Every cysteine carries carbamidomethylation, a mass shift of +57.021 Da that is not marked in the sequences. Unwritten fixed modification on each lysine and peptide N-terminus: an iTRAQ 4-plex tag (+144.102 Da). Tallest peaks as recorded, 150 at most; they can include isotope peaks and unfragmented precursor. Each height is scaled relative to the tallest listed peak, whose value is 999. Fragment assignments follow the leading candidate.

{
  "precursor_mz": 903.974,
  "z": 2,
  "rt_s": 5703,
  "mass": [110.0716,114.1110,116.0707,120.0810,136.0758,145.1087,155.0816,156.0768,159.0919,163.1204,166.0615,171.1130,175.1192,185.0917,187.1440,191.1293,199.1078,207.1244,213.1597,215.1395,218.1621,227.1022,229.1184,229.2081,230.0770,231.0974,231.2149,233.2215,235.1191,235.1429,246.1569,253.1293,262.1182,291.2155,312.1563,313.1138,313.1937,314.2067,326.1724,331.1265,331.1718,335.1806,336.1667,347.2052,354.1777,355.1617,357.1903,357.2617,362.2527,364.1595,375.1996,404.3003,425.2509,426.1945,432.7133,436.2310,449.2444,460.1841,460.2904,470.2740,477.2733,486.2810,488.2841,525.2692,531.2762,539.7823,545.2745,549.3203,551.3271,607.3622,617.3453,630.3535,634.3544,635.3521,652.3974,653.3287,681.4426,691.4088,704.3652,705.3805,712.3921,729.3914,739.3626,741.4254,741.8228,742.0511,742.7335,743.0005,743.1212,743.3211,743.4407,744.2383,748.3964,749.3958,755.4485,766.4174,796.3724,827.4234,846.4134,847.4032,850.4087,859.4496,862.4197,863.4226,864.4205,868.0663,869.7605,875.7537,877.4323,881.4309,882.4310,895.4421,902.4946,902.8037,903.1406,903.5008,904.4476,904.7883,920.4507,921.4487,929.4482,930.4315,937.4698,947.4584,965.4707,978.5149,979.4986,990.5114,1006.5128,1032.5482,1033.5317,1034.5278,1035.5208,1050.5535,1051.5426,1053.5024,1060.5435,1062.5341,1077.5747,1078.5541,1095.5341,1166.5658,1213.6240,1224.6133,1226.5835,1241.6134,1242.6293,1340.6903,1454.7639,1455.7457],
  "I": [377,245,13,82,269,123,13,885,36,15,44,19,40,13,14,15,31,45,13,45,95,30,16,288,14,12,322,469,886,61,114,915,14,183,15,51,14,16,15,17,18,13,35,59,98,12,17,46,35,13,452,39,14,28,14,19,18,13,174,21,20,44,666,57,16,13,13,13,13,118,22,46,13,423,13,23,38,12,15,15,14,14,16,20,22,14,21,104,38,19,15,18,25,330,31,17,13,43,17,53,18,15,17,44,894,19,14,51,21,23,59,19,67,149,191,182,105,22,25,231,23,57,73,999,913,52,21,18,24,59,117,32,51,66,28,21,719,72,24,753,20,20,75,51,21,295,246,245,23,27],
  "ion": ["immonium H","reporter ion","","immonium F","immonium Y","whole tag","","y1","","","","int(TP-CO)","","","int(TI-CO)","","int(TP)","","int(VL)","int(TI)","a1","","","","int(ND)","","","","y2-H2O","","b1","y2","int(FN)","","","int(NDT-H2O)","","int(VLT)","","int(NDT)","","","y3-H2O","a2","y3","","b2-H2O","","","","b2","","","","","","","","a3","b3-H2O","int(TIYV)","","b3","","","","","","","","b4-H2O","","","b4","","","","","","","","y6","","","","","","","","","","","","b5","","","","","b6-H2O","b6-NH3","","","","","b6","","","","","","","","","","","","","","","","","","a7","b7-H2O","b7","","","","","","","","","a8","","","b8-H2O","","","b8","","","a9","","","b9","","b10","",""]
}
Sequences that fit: {"TELFNDTIYVLTPH": 0.99}
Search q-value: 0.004
Precursor neutral mass: 1805.933 Da
Order not fixed by the main ion series: none

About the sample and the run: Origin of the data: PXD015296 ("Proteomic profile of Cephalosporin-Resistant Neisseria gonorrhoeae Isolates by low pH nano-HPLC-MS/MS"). The specimen is from Neisseria gonorrhoeae. Sample conditions: material: cells; medium: GC agar; time: 20 h growth; extract: whole-cell lysate, tryptic peptides; itraq channels: reference strain ATCC 49226 (114) and three cephalosporin-resistant clinical isolates (115, 116, 117). Cleaved with trypsin. Instrument = Q Exactive.